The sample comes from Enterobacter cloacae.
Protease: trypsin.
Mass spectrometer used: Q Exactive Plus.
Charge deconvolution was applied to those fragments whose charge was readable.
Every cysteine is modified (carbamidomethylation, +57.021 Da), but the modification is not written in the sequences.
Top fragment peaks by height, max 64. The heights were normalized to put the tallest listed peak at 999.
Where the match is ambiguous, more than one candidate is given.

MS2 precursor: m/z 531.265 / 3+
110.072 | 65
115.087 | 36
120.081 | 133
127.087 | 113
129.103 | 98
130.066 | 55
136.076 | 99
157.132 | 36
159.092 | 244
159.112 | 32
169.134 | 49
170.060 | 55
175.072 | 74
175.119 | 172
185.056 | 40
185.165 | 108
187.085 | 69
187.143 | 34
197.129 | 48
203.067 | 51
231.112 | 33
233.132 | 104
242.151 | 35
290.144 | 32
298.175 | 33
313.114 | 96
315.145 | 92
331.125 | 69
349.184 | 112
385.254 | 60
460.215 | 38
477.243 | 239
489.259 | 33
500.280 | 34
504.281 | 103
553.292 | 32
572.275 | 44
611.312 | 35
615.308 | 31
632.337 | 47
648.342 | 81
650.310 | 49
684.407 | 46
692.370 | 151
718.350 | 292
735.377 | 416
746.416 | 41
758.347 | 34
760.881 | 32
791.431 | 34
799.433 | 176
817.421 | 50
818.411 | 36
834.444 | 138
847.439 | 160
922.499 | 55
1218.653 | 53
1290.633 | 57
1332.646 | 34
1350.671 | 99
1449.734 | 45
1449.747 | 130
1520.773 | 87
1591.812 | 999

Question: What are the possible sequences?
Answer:
  DSQIGAWVSK[Carbamyl]QSSR (confidence 0.90)

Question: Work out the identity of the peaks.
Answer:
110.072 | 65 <unknown>
115.087 | 36 <unknown>
120.081 | 133 <unknown>
127.087 | 113 <unknown>
129.103 | 98 <unknown>
130.066 | 55 <unknown>
136.076 | 99 <unknown>
157.132 | 36 <unknown>
159.092 | 244 <W immonium>
159.112 | 32 <unknown>
169.134 | 49 <unknown>
170.060 | 55 <unknown>
175.072 | 74 <a2>
175.119 | 172 <y1>
185.056 | 40 <b2-H2O>
185.165 | 108 <unknown>
187.085 | 69 <unknown>
187.143 | 34 <unknown>
197.129 | 48 <unknown>
203.067 | 51 <b2>
231.112 | 33 <unknown>
233.132 | 104 <unknown>
242.151 | 35 <internal IGA>
290.144 | 32 <unknown>
298.175 | 33 <unknown>
313.114 | 96 <b3-H2O>
315.145 | 92 <internal GAW>
331.125 | 69 <b3>
349.184 | 112 <y3>
385.254 | 60 <unknown>
460.215 | 38 <y4-NH3>
477.243 | 239 <y4>
489.259 | 33 <unknown>
500.280 | 34 <unknown>
504.281 | 103 <unknown>
553.292 | 32 <unknown>
572.275 | 44 <b6>
611.312 | 35 <unknown>
615.308 | 31 <unknown>
632.337 | 47 <unknown>
648.342 | 81 <y5>
650.310 | 49 <unknown>
684.407 | 46 <unknown>
692.370 | 151 <unknown>
718.350 | 292 <y6-NH3>
735.377 | 416 <y6>
746.416 | 41 <unknown>
758.347 | 34 <b7>
760.881 | 32 <unknown>
791.431 | 34 <unknown>
799.433 | 176 <unknown>
817.421 | 50 <y7-NH3>
818.411 | 36 <unknown>
834.444 | 138 <y7>
847.439 | 160 <unknown>
922.499 | 55 <unknown>
1218.653 | 53 <unknown>
1290.633 | 57 <unknown>
1332.646 | 34 <unknown>
1350.671 | 99 <unknown>
1449.734 | 45 <unknown>
1449.747 | 130 <unknown>
1520.773 | 87 <unknown>
1591.812 | 999 <unknown>

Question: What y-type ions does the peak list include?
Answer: y1, y3, y4, y5, y6 and y7.